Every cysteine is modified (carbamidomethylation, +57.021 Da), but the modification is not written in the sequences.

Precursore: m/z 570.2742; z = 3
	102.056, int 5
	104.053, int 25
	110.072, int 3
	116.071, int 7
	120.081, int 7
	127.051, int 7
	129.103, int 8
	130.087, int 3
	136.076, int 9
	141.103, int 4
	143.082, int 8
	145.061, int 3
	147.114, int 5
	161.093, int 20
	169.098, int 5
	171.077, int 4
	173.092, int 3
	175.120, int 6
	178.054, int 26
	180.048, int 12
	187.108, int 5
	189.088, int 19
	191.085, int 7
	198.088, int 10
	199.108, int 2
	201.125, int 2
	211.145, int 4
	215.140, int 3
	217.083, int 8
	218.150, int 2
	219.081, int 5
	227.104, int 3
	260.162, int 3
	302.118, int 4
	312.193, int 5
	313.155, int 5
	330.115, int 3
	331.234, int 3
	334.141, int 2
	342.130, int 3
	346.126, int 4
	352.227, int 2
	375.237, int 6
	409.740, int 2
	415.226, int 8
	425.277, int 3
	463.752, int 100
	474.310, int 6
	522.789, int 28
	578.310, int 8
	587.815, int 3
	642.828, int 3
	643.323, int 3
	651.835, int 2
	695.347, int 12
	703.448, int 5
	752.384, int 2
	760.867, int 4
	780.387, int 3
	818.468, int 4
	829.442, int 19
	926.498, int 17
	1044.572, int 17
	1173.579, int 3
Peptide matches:
1. TSMSEEPEDTKVTVR | 99%
Molecular formula: C69H117N19O29S | Intensity explained: 36% | Backbone bonds with an ion: 9 of 14 | Measured neutral mass: 1707.801 Da | Order not fixed by the main ion series: T1-S2, P7-E8, T10-K11, T13-V14
Annotation:
102.056	immonium E
104.053	immonium M
161.093	a2
171.077	b2-H2O
175.120	y1
189.088	b2
302.118	b3-H2O
342.130	int(PED)
346.126	int(SEE)
352.227	y6++
375.237	y3
409.740	y7++
474.310	y4
522.789	y9++
578.310	y10-H2O++
642.828	y11-H2O++
643.323	y11-NH3++
651.835	y11++
695.347	y12++
703.448	y6
760.867	y13++
818.468	y7
1044.572	y9

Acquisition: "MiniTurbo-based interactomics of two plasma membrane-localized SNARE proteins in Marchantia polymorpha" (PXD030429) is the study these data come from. Species sampled: Marchantia polymorpha. Digestion: trypsin. For these measurements the instrument was Q Exactive and fragmentation was done by HCD.